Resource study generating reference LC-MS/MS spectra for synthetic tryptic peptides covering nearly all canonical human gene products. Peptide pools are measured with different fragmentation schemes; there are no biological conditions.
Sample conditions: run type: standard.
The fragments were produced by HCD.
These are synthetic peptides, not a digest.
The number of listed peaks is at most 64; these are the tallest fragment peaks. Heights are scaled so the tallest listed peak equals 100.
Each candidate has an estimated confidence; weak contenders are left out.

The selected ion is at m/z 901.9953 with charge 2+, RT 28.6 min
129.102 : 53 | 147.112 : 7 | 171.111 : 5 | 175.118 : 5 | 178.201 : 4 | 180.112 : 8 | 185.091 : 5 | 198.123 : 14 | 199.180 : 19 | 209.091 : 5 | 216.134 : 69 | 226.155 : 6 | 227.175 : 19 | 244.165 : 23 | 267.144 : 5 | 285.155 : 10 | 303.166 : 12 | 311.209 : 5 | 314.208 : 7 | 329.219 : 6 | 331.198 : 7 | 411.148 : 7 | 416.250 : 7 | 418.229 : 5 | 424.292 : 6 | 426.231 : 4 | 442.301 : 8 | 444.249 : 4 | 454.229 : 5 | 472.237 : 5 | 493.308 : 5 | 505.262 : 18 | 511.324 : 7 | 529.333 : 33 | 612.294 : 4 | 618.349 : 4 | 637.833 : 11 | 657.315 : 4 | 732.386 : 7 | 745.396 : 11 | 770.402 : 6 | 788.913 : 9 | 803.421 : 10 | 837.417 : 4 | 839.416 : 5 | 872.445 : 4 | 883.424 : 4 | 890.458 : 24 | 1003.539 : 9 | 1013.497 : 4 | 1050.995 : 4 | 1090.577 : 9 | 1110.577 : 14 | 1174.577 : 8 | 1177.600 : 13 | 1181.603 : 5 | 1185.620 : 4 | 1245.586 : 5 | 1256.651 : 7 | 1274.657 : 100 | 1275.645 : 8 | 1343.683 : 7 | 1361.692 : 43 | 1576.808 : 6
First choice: LLSKSPSSLSANISSSPK (very high, 99%)
Modifications: none
Error: -1.4 ppm
Backbone bonds with an ion: 16 of 17
Matched peaks:
129.102 : 53 [y_1-H2O] | 147.112 : 7 [y_1] | 171.111 : 5 [unknown] | 175.118 : 5 [unknown] | 178.201 : 4 [unknown] | 180.112 : 8 [unknown] | 185.091 : 5 [SP internal] | 198.123 : 14 [SK-H2O internal] | 199.180 : 19 [a_2] | 209.091 : 5 [unknown] | 216.134 : 69 [SK internal] | 226.155 : 6 [y_2-H2O] | 227.175 : 19 [b_2] | 244.165 : 23 [y_2] | 267.144 : 5 [unknown] | 285.155 : 10 [SKS-H2O internal] | 303.166 : 12 [SKS internal] | 311.209 : 5 [LSK-H2O internal] | 314.208 : 7 [b_3] | 329.219 : 6 [LSK internal] | 331.198 : 7 [y_3] | 411.148 : 7 [unknown] | 416.250 : 7 [LSKS internal] | 418.229 : 5 [y_4] | 424.292 : 6 [b_4-H2O] | 426.231 : 4 [unknown] | 442.301 : 8 [b_4] | 444.249 : 4 [unknown] | 454.229 : 5 [unknown] | 472.237 : 5 [PSSLS internal] | 493.308 : 5 [unknown] | 505.262 : 18 [y_5] | 511.324 : 7 [b_5-H2O] | 529.333 : 33 [b_5] | 612.294 : 4 [unknown] | 618.349 : 4 [y_6] | 637.833 : 11 [y_13(2+)] | 657.315 : 4 [unknown] | 732.386 : 7 [y_7] | 745.396 : 11 [y_15(2+)] | 770.402 : 6 [unknown] | 788.913 : 9 [y_16(2+)] | 803.421 : 10 [y_8] | 837.417 : 4 [unknown] | 839.416 : 5 [unknown] | 872.445 : 4 [y_9-H2O] | 883.424 : 4 [unknown] | 890.458 : 24 [y_9] | 1003.539 : 9 [y_10] | 1013.497 : 4 [unknown] | 1050.995 : 4 [unknown] | 1090.577 : 9 [y_11] | 1110.577 : 14 [unknown] | 1174.577 : 8 [unknown] | 1177.600 : 13 [y_12] | 1181.603 : 5 [unknown] | 1185.620 : 4 [unknown] | 1245.586 : 5 [unknown] | 1256.651 : 7 [y_13-H2O] | 1274.657 : 100 [y_13] | 1275.645 : 8 [unknown] | 1343.683 : 7 [y_14-H2O] | 1361.692 : 43 [y_14] | 1576.808 : 6 [y_16]